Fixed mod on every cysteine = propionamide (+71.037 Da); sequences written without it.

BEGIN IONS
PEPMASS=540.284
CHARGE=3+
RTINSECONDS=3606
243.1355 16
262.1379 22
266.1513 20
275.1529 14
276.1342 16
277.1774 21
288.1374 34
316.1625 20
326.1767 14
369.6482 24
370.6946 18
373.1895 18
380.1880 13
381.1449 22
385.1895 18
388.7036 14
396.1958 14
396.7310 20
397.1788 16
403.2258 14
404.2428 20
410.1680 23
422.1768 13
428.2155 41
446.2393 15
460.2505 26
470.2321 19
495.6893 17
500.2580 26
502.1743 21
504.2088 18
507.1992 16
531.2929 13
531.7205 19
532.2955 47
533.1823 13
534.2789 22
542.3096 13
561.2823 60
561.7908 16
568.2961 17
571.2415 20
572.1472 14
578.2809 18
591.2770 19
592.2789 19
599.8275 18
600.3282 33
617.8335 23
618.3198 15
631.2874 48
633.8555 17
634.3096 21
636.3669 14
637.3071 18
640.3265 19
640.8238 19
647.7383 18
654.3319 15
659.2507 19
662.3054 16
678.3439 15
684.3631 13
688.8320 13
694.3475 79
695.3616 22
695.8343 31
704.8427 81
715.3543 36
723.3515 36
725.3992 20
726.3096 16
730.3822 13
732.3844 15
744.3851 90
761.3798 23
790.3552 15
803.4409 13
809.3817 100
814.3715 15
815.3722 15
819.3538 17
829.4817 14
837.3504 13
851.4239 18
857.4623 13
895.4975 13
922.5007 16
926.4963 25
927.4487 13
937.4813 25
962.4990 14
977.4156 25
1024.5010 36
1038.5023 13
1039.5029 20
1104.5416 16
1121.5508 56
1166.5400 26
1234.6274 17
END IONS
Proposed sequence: PICLPSKDYAEVGR
Conf.: 99%
Modifications: only the fixed ones
Explained intensity: 32%
Bond coverage: 10 of 13
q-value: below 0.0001
Protein match: Haptoglobin (HP, P00738)
Position in protein: 264-277
Taxon: Homo sapiens
Precursor neutral mass: 1617.830 Da
Specificity: one end was not made by the enzyme
Order taken from the database: E11-R14
Explained peaks:
y7+ 809.3817
y12++ 704.8427
y6+ 694.3475
y10++ 561.2823
y10+ 1121.5508
int PSKD 428.2155
y9+ 1024.5010
y12-H2O++ 695.8343
y4+ 460.2505
y8+ 937.4813
y11++ 617.8335
y13++ 761.3798
p-H2O+++ 534.2789
b7-H2O++ 396.7310
y5++ 266.1513
y12+++ 470.2321
int PSKDY 591.2770
b3+ 385.1895
y11+ 1234.6274
y10-NH3+ 1104.5416
y5+ 531.2929

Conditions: The sample material stems from Homo sapiens. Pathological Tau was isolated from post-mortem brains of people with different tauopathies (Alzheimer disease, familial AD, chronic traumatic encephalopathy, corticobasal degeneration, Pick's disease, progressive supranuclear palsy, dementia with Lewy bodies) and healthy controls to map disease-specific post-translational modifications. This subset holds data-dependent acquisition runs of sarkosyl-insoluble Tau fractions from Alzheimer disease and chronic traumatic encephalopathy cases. Sample conditions: material: cerebral cortex; clinical group: Alzheimer disease; extract: sarkosyl-insoluble fraction. The protease used was trypsin. Acquisition instrument: timsTOF Pro.